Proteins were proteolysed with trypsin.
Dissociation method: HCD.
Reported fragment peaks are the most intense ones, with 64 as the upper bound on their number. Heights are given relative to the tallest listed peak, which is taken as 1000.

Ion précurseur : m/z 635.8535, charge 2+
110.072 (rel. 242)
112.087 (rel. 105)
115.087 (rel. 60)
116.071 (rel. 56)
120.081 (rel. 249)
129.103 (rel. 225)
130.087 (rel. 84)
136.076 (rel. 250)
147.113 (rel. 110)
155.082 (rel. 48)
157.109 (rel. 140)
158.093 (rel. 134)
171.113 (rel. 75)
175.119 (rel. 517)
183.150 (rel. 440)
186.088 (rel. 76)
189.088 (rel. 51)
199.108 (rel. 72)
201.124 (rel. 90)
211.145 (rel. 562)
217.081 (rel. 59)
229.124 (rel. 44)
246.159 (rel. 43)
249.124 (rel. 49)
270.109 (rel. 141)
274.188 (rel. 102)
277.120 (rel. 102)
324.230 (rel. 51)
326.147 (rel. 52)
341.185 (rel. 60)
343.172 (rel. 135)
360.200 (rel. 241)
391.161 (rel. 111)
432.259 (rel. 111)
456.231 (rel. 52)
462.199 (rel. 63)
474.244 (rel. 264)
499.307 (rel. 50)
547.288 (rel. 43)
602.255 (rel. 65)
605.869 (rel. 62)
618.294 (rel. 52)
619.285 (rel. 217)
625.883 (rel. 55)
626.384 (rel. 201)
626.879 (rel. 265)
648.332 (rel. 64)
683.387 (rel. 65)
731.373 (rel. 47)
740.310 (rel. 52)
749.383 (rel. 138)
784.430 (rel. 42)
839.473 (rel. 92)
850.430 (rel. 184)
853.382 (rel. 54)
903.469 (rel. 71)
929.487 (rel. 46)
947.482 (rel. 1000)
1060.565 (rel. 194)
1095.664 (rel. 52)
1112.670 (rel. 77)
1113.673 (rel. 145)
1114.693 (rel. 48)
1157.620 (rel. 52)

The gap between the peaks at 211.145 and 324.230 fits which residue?
They sit 113.085 apart, and that matches leucine or isoleucine (L/I) (residue mass 113.084).

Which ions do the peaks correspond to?
175.119: y1+ +R | 432.259: y4+ +VAS | 547.288: y5+ +D | 648.332: y6+ +T | 749.383: y7+ +T | 850.430: y8+ +T | 947.482: y9+ +P | 474.244: y9++ | 1060.565: y10+ +L | 1157.620: y11+ +P | 211.145: b2+ +LP | 324.230: b3+ +L | 157.109: y1-H2O+ | 158.093: y1-NH3+ | 731.373: y7-H2O+ | 183.150: a2+ | 171.113: VA internal | 189.088: TD-CO internal | 199.108: PT internal | 217.081: TD internal | 112.087: imm. R-NH3

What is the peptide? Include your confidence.
LPLPTTTDVASR
Estimated confidence: 99%

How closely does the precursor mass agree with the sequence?
The error is -0.3 ppm, given a calculated m/z of 635.8537.